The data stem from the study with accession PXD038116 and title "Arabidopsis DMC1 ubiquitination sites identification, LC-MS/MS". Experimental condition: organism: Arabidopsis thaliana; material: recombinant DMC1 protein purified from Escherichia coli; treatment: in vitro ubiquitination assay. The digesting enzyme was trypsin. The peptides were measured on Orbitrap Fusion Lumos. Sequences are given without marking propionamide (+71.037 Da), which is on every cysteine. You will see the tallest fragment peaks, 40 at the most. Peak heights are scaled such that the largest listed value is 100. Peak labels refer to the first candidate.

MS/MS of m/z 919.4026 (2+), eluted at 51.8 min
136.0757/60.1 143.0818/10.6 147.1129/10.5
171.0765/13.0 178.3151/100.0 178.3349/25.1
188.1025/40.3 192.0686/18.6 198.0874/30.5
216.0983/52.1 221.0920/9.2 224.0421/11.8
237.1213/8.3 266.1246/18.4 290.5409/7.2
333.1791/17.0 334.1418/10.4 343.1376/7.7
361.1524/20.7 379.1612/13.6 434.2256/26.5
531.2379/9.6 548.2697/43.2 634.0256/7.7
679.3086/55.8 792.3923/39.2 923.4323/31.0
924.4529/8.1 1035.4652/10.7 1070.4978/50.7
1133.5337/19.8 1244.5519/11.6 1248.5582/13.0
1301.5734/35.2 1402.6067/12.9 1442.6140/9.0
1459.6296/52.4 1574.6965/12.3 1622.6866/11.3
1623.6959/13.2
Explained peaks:
mz,ion
147.1129,y1
333.1791,y3
434.2256,y4
548.2697,y5
679.3086,y6
792.3923,y7
923.4323,y8
1070.4978,y9
1244.5519,y10
1301.5734,y11
1402.6067,y12
1459.6296,y13
1622.6866,y14
216.0983,b2
379.1612,b3
531.2379,y5-17
1442.6140,y13-17
198.0874,b2-18
361.1524,b3-18
188.1025,a2
221.0920,int(YG)
136.0757,imm(Y)
1623.6959,y14 13C
Hits:
  NTYGTGCFMLMNTGEK	99%
Modified residues: only the fixed ones
Chemical formula: C77H120N20O26S3
Backbone bonds with an ion: 13 of 15
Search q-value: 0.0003
Order not shown by the fragments: N1-T2, G14-E15